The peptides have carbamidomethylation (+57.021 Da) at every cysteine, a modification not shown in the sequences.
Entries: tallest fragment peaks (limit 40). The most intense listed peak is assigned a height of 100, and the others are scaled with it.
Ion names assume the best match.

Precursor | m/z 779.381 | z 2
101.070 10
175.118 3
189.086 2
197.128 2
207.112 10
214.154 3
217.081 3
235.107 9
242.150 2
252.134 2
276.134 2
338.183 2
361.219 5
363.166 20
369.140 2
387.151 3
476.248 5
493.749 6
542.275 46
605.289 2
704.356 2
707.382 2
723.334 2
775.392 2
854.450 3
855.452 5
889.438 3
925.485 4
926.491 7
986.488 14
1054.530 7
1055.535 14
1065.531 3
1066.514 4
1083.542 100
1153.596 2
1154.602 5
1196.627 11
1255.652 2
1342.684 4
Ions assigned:
175.118  y1
338.183  y2
707.382  y5
854.450  y6
925.485  y7
1054.530  y8
1153.596  y9
217.081  b2
387.151  b4-H2O
189.086  a2
101.070  Q immonium
Likeliest peptide: SESTVEAFQQIYR, 90%
Chemical formula: C68H104N18O24
Calculated monoisotopic mass: 1556.7471 Da
Protein: MC family transporter, putative (TGME49_249702, A0A125YVW4)
Protein positions: 49-61
Measured neutral mass: 1556.747 Da
Probable second peptide in the scan: SFQLPPNAVEDSVR (2+), giving b2 235.107, y3 361.219, b3 363.166, b4 476.248, y5 605.289, y6 704.356, y7 775.392, y8 889.438, y9 986.488, b10 1083.542, y11 1196.627

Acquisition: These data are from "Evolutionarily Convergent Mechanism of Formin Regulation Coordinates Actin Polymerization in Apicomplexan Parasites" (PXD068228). Sampled organism(s): Toxoplasma gondii ME49. The sample: strain: ME49; extract: in-gel tryptic digest. Proteolytic enzyme: trypsin. The measurements were made on Orbitrap Eclipse.